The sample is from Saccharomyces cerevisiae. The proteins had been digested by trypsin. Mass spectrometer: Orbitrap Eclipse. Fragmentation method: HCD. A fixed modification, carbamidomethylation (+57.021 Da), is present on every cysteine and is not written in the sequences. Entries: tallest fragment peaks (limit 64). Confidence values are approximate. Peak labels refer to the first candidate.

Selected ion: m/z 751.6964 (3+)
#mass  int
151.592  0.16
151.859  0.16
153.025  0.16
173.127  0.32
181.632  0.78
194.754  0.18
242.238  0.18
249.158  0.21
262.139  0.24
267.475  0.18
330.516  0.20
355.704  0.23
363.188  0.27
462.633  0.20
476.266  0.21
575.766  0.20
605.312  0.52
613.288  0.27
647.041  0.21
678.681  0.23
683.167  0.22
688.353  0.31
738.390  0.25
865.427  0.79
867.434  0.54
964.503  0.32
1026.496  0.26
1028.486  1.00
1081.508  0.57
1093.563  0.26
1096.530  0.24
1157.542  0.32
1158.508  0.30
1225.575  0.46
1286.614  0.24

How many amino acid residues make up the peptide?
19 residues long.

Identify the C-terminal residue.
K (lysine).

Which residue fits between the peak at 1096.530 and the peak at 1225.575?
The residue matching the gap of 129.045 is glutamate (E), residue mass 129.043.

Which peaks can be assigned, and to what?
262.139: y2, 363.188: y3, 476.266: y4, 605.312: y5, 865.427: y7, 1028.486: y8, 1157.542: y9, 738.390: b6, 867.434: b7, 1096.530: b10, 1225.575: b11, 613.288: b11(2+)

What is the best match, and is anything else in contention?
ILNHM(ox)IETGAEYIM(ox)ELTDK
Probability: 99%

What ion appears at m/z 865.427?
m/z 865.427 is y7: the last 7 residues (IMELTDK), charge 1+.

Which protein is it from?
UTP--glucose-1-phosphate uridylyltransferase (UGP1, P32861), residues 256 to 274.

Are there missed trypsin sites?
The peptide contains none.

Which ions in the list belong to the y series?
y2, y3, y4, y5, y7, y8 and y9.